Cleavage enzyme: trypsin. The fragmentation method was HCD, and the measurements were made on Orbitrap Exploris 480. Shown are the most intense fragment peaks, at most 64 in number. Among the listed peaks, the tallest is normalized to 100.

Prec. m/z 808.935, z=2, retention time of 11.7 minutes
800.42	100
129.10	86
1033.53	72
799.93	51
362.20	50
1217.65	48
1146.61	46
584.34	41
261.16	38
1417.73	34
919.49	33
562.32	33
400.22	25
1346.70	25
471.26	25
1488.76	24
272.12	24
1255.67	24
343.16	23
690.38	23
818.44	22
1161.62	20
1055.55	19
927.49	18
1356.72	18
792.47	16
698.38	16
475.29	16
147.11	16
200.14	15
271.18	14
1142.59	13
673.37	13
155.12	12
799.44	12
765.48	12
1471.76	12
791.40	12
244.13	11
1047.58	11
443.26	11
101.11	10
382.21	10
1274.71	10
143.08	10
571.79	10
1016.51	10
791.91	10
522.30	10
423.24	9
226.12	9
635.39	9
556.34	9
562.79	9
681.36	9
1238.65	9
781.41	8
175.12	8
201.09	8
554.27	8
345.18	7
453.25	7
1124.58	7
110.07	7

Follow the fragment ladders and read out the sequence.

Precursor m/z 808.935, charge 2+, neutral mass 1615.855 Da.

y ladder as read from the C-terminus, with water plus a proton (19.018) as the base:
y1 147.11: +128.09 = K
y2 261.16: +114.05 = N
y3 362.20: +101.04 = T
y4 475.29: +113.09 = L/I
y5 562.32: +87.03 = S
y6 690.38: +128.06 = Q
y7 818.44: +128.06 = Q
y8 919.49: +101.05 = T
y9 1033.53: +114.04 = N
y10 1146.61: +113.08 = L/I
y11 1217.65: +71.04 = A
y12 1346.70: +129.05 = E
y13 1417.73: +71.03 = A
y14 1488.76: +71.03 = A
Step from the last y ion to MH+: 128.10 = K

b series, read from the N-terminus, beginning at a proton (1.007):
b2 200.14: +199.13 = a gap consistent with A + K
b3 271.18: +71.04 = A
b4 400.22: +129.04 = E
b5 471.26: +71.04 = A
b6 584.34: +113.08 = L/I
b7 698.38: +114.04 = N
b8 799.44: +101.06 = T
b9 927.49: +128.05 = Q
b10 1055.55: +128.06 = Q
b11 1142.59: +87.04 = S
b12 1255.67: +113.08 = L/I
b13 1356.72: +101.05 = T
Step from the final b ion to the whole peptide (MH+ - H2O): 242.13 = a gap consistent with E + L/I, or K + N

Answer: the peptide is KAAEALNTQQSLTNK, with calculated mass 1615.853 Da. The steps do not tell L from I, so the letters chosen there are not shown by the ladders.

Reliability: 0.99
Annotation:
  101.11 a1
  129.10 y1-H2O
  143.08 int AA
  147.11 y1
  200.14 b2
  201.09 int AE
  244.13 y2-NH3
  261.16 y2
  271.18 b3
  272.12 int AAE
  343.16 int AAEA
  345.18 y3-NH3
  362.20 y3
  382.21 b4-H2O
  400.22 b4
  443.26 a5
  453.25 b5-H2O
  471.26 b5
  475.29 y4
  556.34 a6
  562.32 y5
  562.79 b11-H2O 2+
  571.79 b11 2+
  584.34 b6
  681.36 b7-NH3
  690.38 y6
  698.38 b7
  781.41 b8-H2O
  799.44 b8
  799.93 parent-H2O 2+
  800.42 parent-NH3 2+
  818.44 y7
  919.49 y8
  927.49 b9
  1016.51 y9-NH3
  1033.53 y9
  1055.55 b10
  1124.58 b11-H2O
  1142.59 b11
  1146.61 y10
  1217.65 y11
  1238.65 b12-NH3
  1255.67 b12
  1346.70 y12
  1356.72 b13
  1417.73 y13
  1488.76 y14